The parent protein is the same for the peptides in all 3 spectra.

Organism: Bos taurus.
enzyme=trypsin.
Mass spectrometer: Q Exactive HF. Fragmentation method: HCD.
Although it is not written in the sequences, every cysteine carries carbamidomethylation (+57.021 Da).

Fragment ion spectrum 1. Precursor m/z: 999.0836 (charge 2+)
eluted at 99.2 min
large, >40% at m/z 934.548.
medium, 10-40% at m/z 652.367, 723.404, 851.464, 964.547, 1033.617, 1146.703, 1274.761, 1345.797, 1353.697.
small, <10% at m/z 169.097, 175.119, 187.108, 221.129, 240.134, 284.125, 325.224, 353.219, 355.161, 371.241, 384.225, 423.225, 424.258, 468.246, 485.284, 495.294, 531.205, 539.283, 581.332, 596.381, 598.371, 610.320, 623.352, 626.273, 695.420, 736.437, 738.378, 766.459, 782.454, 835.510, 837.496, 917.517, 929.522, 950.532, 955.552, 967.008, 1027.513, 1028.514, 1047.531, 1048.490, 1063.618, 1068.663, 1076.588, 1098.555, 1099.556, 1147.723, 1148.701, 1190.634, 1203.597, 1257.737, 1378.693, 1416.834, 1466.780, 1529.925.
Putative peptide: LDPAALAAQLVPAPAPAAALR
Confidence: 0.99
Lower-ranked matches: none found
What each peak is: 169.097 = int PA, 175.119 = y1+, 240.134 = int PAA, 284.125 = int DPA, 353.219 = int PAAL, 355.161 = int DPAA, 384.225 = int LAAQ, 424.258 = int PAALA, 468.246 = b5+, 495.294 = int PAALAA, 581.332 = b6+, 598.371 = y6+, 652.367 = b7+, 723.404 = b8+, 766.459 = y8+, 837.496 = y9+, 851.464 = b9+, 917.517 = y10-NH3+, 934.548 = y10+, 964.547 = b10+, 1033.617 = y11+, 1063.618 = b11+, 1146.703 = y12+, 1257.737 = y13-NH3+, 1274.761 = y13+, 1345.797 = y14+, 1416.834 = y15+, 1529.925 = y16+
Probably mixed in: ATENDIYNFFSPLNPVR [z=2] - 371.241 = y3+, 485.284 = y4+, 531.205 = b5+, 695.420 = y6+, 782.454 = y7+, 929.522 = y8+, 1076.588 = y9+, 1190.634 = y10+, 1353.697 = y11+, 1466.780 = y12+

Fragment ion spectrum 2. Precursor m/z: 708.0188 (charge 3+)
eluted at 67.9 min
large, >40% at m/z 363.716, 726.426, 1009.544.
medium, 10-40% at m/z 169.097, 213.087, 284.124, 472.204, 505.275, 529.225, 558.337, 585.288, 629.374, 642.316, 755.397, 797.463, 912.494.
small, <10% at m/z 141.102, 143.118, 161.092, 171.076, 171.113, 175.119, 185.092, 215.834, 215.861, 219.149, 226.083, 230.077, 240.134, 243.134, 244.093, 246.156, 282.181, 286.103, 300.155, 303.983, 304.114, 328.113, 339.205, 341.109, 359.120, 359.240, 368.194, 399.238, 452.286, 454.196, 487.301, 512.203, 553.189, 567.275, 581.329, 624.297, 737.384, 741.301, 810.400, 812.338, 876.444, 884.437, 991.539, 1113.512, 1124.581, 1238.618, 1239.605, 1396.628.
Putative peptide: TSDPALGLENDPDAPAAQLAR
Confidence: 0.99
Lower-ranked matches: none found
What each peak is: 141.102 = int PA-CO, 143.118 = int LG-CO, 161.092 = a2+, 169.097 = int PA, 171.076 = b2-H2O+, 171.113 = int LG, 175.119 = y1+, 185.092 = int DP-CO, 213.087 = int DP, 226.083 = int EN-H2O, 230.077 = int ND, 240.134 = int APA, 243.134 = int LE, 244.093 = int EN, 246.156 = y2+, 282.181 = int PAL, 284.124 = int DPA, 286.103 = b3-H2O+, 300.155 = int GLE, 304.114 = b3+, 328.113 = int DPD, 339.205 = int PALG, 341.109 = int END-H2O, 359.120 = int END, 359.240 = y3+, 363.716 = y7++, 368.194 = int PAAQ, 399.238 = y8++, 452.286 = int PALGL, 454.196 = b5-H2O+, 472.204 = b5+, 487.301 = y4+, 505.275 = y10++, 558.337 = y5+, 567.275 = b6-H2O+, 581.329 = int PALGLE, 585.288 = b6+, 624.297 = b7-H2O+, 629.374 = y6+, 642.316 = b7+, 726.426 = y7+, 737.384 = b8-H2O+, 755.397 = b8+, 797.463 = y8+, 884.437 = b9+, 912.494 = y9+, 991.539 = y10-H2O+, 1009.544 = y10+, 1113.512 = b11+, 1124.581 = y11+, 1238.618 = y12+, 1396.628 = b14+

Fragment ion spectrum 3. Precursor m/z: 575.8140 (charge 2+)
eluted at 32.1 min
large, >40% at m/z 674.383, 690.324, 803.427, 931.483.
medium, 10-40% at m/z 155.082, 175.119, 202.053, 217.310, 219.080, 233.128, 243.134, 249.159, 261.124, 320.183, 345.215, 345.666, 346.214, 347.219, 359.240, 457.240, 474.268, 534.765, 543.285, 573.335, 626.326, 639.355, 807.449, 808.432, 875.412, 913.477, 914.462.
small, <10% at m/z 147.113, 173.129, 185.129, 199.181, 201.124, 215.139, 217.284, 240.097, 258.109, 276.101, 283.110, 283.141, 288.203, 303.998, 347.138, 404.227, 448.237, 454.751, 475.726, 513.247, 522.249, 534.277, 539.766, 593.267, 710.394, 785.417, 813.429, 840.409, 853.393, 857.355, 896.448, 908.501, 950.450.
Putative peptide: LETPAPQAPAR
Confidence: 0.99
Lower-ranked matches: none found
What each peak is: 175.119 = y1+, 215.139 = a2+, 243.134 = b2+, 320.183 = y6++, 404.227 = y8++, 454.751 = y9++, 639.355 = y6+, 710.394 = y7+, 807.449 = y8+, 908.501 = y9+

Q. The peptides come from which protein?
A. Proprotein convertase subtilisin/kexin type 1 inhibitor (PCSK1N, F6Q794).

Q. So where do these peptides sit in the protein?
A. TSDPALGLENDPDAPAAQLAR (162-182), LDPAALAAQLVPAPAPAAALR (189-209), LETPAPQAPAR (289-299).

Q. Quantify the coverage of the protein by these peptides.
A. 53/303 residues (17%).